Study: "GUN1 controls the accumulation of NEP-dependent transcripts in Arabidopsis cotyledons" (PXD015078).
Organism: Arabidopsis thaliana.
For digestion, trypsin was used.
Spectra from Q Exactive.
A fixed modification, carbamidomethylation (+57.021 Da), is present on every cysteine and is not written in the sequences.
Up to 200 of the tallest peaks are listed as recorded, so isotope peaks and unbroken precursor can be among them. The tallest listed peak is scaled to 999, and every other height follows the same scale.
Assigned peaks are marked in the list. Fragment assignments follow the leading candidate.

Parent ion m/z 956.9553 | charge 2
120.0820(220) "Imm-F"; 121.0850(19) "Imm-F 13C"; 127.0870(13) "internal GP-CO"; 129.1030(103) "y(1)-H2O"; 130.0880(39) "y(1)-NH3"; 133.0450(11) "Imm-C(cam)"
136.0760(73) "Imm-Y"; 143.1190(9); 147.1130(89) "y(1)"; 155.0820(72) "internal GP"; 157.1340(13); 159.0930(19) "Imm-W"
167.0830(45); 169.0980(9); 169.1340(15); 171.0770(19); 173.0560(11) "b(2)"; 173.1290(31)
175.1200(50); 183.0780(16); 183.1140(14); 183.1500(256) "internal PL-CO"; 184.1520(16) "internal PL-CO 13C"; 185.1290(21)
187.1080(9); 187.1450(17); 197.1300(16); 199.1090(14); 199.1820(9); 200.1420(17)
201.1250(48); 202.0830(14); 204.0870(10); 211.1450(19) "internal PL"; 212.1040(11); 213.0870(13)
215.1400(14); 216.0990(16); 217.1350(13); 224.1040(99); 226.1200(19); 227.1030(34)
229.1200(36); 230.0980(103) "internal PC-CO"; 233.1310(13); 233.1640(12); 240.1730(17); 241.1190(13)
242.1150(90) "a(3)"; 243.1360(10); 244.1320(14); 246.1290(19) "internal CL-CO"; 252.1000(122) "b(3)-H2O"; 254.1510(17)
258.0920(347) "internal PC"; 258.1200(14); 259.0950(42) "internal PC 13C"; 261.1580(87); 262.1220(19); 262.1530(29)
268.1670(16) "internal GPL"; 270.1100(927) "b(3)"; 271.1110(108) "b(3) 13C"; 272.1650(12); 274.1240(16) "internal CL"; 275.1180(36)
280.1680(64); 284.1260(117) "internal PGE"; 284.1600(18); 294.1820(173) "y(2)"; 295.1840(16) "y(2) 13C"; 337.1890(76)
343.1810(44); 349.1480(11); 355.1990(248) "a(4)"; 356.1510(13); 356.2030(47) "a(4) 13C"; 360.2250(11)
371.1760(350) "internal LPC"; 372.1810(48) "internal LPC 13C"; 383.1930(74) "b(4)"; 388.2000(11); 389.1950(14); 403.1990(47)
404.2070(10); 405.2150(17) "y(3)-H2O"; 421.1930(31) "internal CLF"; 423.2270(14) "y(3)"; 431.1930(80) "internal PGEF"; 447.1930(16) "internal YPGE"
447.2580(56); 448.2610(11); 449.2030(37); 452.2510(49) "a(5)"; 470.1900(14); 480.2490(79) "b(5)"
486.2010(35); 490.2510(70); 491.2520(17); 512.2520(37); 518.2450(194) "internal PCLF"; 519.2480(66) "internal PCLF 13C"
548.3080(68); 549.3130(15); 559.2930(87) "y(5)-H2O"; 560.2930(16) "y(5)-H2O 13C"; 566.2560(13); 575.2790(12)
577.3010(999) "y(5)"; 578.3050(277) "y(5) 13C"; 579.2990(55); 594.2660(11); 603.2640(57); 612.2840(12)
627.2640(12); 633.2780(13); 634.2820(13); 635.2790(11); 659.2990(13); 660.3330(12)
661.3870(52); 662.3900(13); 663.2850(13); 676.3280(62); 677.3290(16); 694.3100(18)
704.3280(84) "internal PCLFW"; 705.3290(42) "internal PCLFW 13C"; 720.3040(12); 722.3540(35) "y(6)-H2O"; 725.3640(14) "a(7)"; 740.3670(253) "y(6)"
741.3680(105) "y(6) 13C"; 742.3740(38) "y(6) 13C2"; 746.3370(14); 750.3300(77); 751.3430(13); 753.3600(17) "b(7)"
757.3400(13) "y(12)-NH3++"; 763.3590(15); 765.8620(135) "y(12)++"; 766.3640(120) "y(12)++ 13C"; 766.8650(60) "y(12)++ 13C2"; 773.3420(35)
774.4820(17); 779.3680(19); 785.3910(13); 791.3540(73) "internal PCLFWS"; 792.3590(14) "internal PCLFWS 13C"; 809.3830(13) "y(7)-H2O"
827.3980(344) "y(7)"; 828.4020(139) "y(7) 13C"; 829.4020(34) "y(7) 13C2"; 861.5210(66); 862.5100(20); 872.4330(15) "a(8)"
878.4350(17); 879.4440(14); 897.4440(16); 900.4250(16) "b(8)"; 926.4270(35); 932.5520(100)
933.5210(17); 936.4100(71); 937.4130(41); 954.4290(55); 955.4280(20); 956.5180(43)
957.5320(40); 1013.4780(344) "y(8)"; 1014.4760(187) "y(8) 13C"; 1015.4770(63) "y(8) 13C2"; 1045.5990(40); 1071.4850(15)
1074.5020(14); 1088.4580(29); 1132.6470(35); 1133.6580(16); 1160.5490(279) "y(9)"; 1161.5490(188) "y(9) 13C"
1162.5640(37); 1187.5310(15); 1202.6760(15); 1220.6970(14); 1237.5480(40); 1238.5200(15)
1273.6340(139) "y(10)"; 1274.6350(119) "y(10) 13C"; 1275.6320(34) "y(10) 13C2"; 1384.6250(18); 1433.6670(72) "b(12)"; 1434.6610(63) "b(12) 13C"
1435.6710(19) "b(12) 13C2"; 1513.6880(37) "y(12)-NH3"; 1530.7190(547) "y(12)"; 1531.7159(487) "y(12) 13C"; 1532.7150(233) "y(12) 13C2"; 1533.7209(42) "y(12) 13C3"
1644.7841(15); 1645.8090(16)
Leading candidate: DGPLPCLFWSYPGEFK
How sure: high
Modifications: only the fixed ones; Formula: C92H125N19O24S; Calculated mass: 1911.8866 Da; Precursor mass error: +5.0 ppm; Matched intensity: 76%; Backbone bonds with an ion: 14 of 15; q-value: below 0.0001